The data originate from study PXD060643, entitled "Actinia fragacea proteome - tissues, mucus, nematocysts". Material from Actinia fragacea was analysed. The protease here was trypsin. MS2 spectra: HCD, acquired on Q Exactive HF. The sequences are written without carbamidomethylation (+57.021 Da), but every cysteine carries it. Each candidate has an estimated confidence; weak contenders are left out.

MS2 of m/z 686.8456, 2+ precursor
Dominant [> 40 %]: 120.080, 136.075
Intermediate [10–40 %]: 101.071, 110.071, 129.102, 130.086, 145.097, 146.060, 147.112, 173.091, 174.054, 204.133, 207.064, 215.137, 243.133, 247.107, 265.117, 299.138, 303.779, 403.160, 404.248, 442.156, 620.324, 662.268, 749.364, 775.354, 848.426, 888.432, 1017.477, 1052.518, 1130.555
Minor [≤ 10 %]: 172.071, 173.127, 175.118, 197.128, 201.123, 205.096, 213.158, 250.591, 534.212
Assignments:
175.118 y1 +R
534.212 y4 +DDE
662.268 y5 +Q
775.354 y6 +I
888.432 y7 +L
1017.477 y8 +E
1130.555 y9 +I
243.133 b2 +EI
1052.518 b9-NH3
215.137 a2
101.071 Imm-Q
Best candidate: EIIELIQDDER
Probability: 0.98
Modifications: none
Theoretical neutral mass: 1371.6882 Da
Precursor mass error: -8.4 ppm
Share of listed intensity explained: 34%
Bond coverage: 7 of 10
Neutral mass: 1371.677 Da
Order not shown by the fragments: E1-I2, D8-E10
Looks chimeric with: ATFGFVETDSIGK [z=2] - y1 147.112, b2 173.091, y2 204.133, y4 404.248, y6 620.324, y7 749.364, y8 848.426